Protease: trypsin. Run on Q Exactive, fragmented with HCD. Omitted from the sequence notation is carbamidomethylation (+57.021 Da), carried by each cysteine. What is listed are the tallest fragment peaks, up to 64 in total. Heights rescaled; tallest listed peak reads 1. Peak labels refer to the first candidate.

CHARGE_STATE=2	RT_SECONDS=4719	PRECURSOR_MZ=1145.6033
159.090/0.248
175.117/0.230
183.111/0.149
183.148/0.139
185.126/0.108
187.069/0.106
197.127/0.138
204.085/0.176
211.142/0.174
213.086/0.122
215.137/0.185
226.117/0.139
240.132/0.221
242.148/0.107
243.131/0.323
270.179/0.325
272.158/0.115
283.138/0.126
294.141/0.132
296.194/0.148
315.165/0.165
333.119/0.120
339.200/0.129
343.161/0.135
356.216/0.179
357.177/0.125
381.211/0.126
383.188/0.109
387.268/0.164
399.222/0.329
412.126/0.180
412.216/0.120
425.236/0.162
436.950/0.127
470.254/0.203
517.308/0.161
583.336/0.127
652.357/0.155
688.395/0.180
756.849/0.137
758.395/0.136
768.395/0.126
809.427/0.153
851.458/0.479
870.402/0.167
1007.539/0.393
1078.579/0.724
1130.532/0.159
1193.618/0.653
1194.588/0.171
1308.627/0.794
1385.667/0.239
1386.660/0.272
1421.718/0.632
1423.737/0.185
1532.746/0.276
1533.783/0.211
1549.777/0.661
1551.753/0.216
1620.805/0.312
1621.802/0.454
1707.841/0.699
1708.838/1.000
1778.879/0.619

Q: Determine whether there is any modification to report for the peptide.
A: The answer is no.

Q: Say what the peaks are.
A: 175.117 = y1; 185.126 = internal-LA; 187.069 = internal-DA; 215.137 = internal-LE-28; 242.148 = internal-QL; 243.131 = internal-LE; 270.179 = b3; 272.158 = internal-LAS; 343.161 = internal-DAGV; 356.216 = internal-LEL; 357.177 = internal-QLD; 381.211 = b4-18; 387.268 = y3; 399.222 = b4; 583.336 = b6; 652.357 = b7-18; 688.395 = y6; 851.458 = y7; 1007.539 = y9; 1078.579 = y10; 1193.618 = y11; 1194.588 = b12-18; 1308.627 = y12; 1421.718 = y13; 1532.746 = y14-17; 1549.777 = y14; 1620.805 = y15; 1621.802 = y15 iso1; 1707.841 = y16; 1708.838 = y16 iso1; 1778.879 = y17

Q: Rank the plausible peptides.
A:
* GVLELASAQLDDAGVYTAEVIR: high

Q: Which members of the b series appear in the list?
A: b3, b4 and b6.